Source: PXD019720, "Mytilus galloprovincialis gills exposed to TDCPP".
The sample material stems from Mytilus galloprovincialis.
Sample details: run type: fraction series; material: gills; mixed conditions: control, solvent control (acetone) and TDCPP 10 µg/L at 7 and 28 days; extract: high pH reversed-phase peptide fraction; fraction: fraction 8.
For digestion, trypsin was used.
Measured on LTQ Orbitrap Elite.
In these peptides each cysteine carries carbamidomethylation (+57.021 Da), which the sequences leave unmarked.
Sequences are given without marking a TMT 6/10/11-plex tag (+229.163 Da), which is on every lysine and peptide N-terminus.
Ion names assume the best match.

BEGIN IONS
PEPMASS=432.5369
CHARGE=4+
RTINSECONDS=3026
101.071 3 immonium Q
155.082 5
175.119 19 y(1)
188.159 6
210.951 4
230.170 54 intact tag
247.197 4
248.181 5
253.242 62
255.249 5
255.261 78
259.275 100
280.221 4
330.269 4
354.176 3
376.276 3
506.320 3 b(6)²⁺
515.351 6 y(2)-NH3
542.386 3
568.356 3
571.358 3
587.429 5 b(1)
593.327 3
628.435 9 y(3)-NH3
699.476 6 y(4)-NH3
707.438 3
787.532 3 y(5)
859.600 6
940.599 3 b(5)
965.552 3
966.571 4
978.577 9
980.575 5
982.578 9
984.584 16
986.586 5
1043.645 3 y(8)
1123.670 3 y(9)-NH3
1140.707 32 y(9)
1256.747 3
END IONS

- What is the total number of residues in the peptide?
  Its length is 10 residues.

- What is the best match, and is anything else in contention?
  KPGAQAALKR
P(correct): 99%

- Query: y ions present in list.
  y1, y5, y8 and y9.

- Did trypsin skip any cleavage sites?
  No cut occurred after K9, so the count is 1.

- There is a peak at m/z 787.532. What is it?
  You are looking at y(5) at m/z 787.532, which corresponds to the last 5 residues (AALKR), charge 1+.

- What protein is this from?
  Splicing factor, proline- and glutamine-rich (MGAL_10B093700, A0A8B6G424), residues 250 to 259.